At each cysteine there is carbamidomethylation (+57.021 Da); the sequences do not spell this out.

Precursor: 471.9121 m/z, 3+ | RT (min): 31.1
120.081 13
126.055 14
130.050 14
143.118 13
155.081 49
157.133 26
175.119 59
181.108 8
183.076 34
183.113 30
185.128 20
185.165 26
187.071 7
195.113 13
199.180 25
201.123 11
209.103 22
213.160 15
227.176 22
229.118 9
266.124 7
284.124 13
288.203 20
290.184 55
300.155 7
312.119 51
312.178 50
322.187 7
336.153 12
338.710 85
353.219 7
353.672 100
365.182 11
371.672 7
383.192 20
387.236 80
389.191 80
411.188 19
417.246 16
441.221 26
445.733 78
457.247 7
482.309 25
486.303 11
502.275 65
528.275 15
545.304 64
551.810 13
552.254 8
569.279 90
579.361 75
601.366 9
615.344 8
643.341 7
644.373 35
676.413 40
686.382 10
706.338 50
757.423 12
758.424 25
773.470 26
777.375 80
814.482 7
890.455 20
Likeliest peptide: [Gln->pyro-Glu]-QAEVLLAHQEHR
Chance of being right: 99%
Modified residues: cyclisation to pyroglutamate on the N-terminus; Chemical formula: C61H96N20O19; Precursor mass error: -1.1 ppm; Matched intensity: 57%; Bonds covered: 10 of 11; Order taken from the database: Q1-A2
Assignments: 155.081: a2, 175.119: y1, 181.108: int(AH-28), 183.076: b2, 185.165: int(VL-28), 199.180: int(LL-28), 201.123: int(EV-28), 209.103: int(AH), 213.160: int(VL), 227.176: int(LL), 229.118: int(EV), 266.124: int(HQ), 284.124: a3, 300.155: int(AEV), 312.119: b3, 312.178: y2, 322.187: int(LAH), 353.672: y5(2+), 383.192: a4, 389.191: y6(2+), 411.188: b4, 441.221: y3, 445.733: y7(2+), 502.275: y8(2+), 551.810: y9(2+), 552.254: y4-17, 569.279: y4, 643.341: y11-17(2+), 706.338: y5, 777.375: y6, 890.455: y7
Probable co-eluting peptide: ALAAELPTR (2+), giving 185.128: b2, 486.303: y4, 615.344: y5, 686.382: y6, 757.423: y7

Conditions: Digested with trypsin. Recorded on Orbitrap Fusion.